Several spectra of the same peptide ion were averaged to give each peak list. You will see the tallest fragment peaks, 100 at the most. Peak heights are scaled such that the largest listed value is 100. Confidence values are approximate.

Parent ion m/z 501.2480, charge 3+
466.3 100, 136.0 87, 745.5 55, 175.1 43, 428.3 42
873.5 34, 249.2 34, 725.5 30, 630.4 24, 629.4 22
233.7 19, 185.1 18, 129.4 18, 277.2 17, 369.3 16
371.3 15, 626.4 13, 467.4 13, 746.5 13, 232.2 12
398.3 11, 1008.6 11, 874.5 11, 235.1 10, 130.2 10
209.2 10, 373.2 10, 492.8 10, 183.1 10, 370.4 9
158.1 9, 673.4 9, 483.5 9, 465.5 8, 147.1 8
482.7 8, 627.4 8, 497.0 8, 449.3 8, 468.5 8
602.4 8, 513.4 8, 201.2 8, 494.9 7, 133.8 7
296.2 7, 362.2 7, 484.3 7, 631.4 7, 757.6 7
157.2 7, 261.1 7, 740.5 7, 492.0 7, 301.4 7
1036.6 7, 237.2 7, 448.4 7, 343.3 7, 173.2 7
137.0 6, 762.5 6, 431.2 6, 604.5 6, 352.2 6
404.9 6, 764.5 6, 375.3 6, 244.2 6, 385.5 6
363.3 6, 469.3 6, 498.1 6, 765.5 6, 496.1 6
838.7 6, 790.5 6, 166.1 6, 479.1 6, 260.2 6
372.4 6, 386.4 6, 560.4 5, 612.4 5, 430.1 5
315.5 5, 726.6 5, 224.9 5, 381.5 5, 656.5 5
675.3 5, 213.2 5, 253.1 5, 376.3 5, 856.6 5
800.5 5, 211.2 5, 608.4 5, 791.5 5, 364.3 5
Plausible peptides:
* RTLGW[Oxidation]DQYPHGR (99%)
Modified residues: oxidation on W5 | Formula: C66H96N22O19 | Cleavages seen: 10 of 11 | Organism: Zea mays
Assignments: 175.1: y1, 232.2: y2, 369.3: y3, 185.1: y3^2, 466.3: y4, 233.7: y4^2, 629.4: y5, 673.4: y11^2, 371.3: b3, 428.3: b4, 630.4: b5, 745.5: b6, 373.2: b6^2, 873.5: b7, 1036.6: b8, 157.2: y1-H2O, 158.1: y1-NH3, 352.2: y3-NH3, 343.3: a3, 449.3: y4-NH3 or y11^3, 136.0: immonium Y, 467.4: y4 M+1, 631.4: b5 M+1, 746.5: b6 M+1, 874.5: b7 M+1

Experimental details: The biological material was derived from Zea mays. Fragmentation type: HCD. Expect fragment mass errors of up to 0.5 m/z.